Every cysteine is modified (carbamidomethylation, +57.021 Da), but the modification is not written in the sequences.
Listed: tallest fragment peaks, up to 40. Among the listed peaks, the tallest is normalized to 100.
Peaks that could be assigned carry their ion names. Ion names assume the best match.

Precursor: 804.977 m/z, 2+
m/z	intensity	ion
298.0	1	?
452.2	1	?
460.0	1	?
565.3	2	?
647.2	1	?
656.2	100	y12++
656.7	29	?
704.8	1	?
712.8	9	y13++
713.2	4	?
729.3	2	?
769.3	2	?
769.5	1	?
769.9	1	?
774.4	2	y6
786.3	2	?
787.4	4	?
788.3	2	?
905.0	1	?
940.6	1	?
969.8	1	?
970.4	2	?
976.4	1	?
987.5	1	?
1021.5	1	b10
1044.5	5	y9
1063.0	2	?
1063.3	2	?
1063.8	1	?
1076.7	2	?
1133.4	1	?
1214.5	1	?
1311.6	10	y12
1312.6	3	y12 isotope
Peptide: LAIPGLGNVWQLSLK (confidence 99%)
Modifications: none
Formula: C76H125N19O19
Calculated monoisotopic mass: 1607.9399 Da
Observed mass: 1607.939 Da

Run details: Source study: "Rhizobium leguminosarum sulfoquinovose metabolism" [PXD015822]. Sample organism: Rhizobium cf. leguminosarum. Recorded for this sample: material: whole cell lysate; treatment: sulfoquinovose. Digestion was done with trypsin. Mass spectrometer: LTQ Orbitrap Elite. Fragmentation method: CID. Fragment masses are of low resolution, good to about 0.5 m/z.